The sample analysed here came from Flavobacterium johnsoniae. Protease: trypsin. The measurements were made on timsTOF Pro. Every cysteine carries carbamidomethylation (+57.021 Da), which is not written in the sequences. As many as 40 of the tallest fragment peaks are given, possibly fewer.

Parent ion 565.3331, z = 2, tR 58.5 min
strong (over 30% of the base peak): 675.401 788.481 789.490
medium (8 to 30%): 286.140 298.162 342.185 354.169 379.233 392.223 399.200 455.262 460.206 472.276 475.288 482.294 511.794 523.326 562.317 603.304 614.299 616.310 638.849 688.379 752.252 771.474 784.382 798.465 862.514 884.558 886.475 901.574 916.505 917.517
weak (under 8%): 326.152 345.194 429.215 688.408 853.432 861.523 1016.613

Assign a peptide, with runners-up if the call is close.
NNIIISLTNK (0.99)

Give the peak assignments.
y6 (675.401), y7 isotope (789.490), y7 (788.481), y5 (562.317), y8 (901.574), y4 (475.288), b4 (455.262), y8-NH3 (884.558), y7-NH3 (771.474)

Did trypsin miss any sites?
No.